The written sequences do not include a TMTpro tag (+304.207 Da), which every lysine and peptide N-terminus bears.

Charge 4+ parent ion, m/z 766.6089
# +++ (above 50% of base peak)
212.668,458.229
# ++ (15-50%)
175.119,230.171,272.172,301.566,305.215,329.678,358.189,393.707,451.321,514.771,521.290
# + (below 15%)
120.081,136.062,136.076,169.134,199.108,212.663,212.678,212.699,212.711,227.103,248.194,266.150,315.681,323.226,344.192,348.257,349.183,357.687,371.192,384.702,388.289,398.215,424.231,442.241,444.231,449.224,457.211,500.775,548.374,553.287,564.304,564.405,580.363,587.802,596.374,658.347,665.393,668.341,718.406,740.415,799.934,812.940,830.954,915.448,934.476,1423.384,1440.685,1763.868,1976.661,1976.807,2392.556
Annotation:
m/z 175.119: y(1)
m/z 272.172: y(2)
m/z 521.290: b(2)
m/z 658.347: b(3)
m/z 329.678: b(3)^2
m/z 358.189: b(4)^2
m/z 393.707: b(5)^2
m/z 915.448: b(6)
m/z 458.229: b(6)^2
m/z 514.771: b(7)^2
m/z 564.304: b(8)^2
m/z 442.241: y(4)-H3PO4
m/z 349.183: b(4)-H2O^2
m/z 384.702: b(5)-H2O^2
m/z 449.224: b(6)-H2O^2
m/z 371.192: int(GAEI)
m/z 596.374: int(YK)
m/z 136.076: imm. Y
m/z 305.215: cleaved tag
Potential peptides:
1) TDHGAEIVYKS(ph)PVVS(ph)GDTS(ph)PR, probability 50%
2) TDHGAEIVY(ph)KSPVVS(ph)GDTS(ph)PR, probability 20%
3) TDHGAEIVY(ph)KS(ph)PVVSGDTS(ph)PR, probability 10%
4) TDHGAEIVYKS(ph)PVVS(ph)GDT(ph)SPR, probability 5%
Too few site-determining ions to place the modification firmly.
Protein's organism: Mus musculus | Measured neutral mass: 3062.406 Da

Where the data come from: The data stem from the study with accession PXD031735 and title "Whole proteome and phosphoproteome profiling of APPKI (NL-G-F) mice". Taxonomy: Mus musculus. Sample details: material: brain. Proteolysis: trypsin. Acquired on Q Exactive HF with HCD.